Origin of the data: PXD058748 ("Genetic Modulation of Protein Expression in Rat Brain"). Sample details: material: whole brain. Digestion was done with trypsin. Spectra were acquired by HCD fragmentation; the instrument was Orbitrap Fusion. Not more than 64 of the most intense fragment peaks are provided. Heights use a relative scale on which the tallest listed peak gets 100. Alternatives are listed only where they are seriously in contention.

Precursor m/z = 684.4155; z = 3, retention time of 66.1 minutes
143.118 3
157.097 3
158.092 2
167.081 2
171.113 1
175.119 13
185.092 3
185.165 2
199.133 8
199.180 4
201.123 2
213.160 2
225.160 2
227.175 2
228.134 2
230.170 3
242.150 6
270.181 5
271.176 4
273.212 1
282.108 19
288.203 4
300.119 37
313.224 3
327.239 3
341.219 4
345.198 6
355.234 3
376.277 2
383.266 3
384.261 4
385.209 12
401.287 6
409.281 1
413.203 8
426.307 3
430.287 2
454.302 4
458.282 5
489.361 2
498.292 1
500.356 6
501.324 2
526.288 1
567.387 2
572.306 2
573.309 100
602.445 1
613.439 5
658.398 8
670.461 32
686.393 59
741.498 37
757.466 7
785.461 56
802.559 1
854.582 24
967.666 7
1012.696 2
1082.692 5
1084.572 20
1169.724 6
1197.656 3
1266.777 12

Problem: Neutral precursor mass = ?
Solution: From (m/z − 1.00728) × 3 we get 2050.225 Da.

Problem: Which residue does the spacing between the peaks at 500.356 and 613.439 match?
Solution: Gap 113.083: leucine or isoleucine (L/I), residue mass 113.084.

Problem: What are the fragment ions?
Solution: 175.119 = y1 +R; 288.203 = y2 +L; 401.287 = y3 +L; 500.356 = y4 +V; 613.439 = y5 +L; 670.461 = y6 +G; 741.498 = y7 +A; 854.582 = y8 +I; 967.666 = y9 +I; 1082.692 = y10 +D; 1169.724 = y11 +S; 1266.777 = y12 +P; 345.198 = b1 +[+229.1629]-D; 458.282 = b2 +L; 573.309 = b3 +D; 686.393 = b4 +I; 785.461 = b5 +V; 1084.572 = b8 +PSD; 1197.656 = b9 +I; 158.092 = y1-NH3; 271.176 = y2-NH3; 384.261 = y3-NH3; 430.287 = a2; 658.398 = a4; 757.466 = a5; 143.118 = internal GL-CO; 157.097 = internal PS-CO; 167.081 = internal PS-H2O; 171.113 = internal GL; 185.092 = internal PS; 185.165 = internal IV-CO; 199.180 = internal II-CO; 213.160 = internal IV; 227.175 = internal II; 242.150 = internal IAG; 270.181 = internal GLV; 282.108 = internal PSD-H2O; 300.119 = internal PSD; 341.219 = internal AGLV; 355.234 = internal IIAG; 383.266 = internal GLVL; 413.203 = internal PSDI; 526.288 = internal PSDII; 230.170 = intact tag

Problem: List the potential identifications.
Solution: [+229.1629]-DLDIVPSDIIAGLVLLR (confidence 99%)

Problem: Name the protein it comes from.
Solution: Diacylglycerol lipase-alpha (Dagla, Q5YLM1), residues 228 to 244; it is shared, with other genes numbering 1.

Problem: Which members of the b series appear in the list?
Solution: b1, b2, b3, b4, b5, b8 and b9.